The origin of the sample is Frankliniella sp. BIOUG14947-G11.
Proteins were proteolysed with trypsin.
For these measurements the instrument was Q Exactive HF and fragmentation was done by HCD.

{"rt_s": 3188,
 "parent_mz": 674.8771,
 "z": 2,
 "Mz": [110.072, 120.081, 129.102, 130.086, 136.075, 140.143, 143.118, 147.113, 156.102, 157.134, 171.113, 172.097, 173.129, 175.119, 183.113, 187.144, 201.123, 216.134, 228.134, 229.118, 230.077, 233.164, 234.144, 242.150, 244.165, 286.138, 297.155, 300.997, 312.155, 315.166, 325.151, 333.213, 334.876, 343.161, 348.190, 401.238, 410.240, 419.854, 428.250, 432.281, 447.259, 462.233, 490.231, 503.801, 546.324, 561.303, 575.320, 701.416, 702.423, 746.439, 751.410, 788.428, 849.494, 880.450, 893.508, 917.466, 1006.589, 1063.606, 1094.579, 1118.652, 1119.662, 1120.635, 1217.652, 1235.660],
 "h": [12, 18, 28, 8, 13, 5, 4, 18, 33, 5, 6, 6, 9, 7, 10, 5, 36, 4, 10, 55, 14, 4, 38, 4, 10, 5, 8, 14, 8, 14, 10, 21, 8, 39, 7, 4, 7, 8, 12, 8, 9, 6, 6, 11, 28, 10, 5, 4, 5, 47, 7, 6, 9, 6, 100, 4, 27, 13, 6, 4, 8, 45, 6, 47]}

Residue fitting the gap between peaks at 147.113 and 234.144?
The observed gap, 87.031, agrees with the residue mass of serine (S), 87.032.

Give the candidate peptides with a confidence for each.
IDGGLFK(lac)NVVSK
Match confidence: fairly confident

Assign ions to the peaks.
- y(1), 147.113
- y(2), 234.144
- y(3), 333.213
- y(4), 432.281
- y(5), 546.324
- y(6), 746.439
- y(7), 893.508
- y(7)++, 447.259
- y(8), 1006.589
- y(8)++, 503.801
- y(9), 1063.606
- y(10), 1120.635
- y(11), 1235.660
- b(2), 229.118
- b(3), 286.138
- b(4), 343.161
- b(8), 917.466
- y(1)-H2O, 129.102
- y(1)-NH3, 130.086
- y(2)-H2O, 216.134
- y(11)-H2O, 1217.652
- b(4)-H2O, 325.151
- a(2), 201.123
- a(4), 315.166
- GL-CO internal, 143.118
- GL internal, 171.113
- GGL internal, 228.134
- DGG internal, 230.077
- FK(lac) internal, 348.190
- FK(lac)N internal, 462.233
- FK(lac)NV internal, 561.303
- LFK(lac)N internal, 575.320
- immonium F, 120.081

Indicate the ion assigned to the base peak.
m/z 893.508 is y(7): the last 7 residues (FKNVVSK), charge 1+.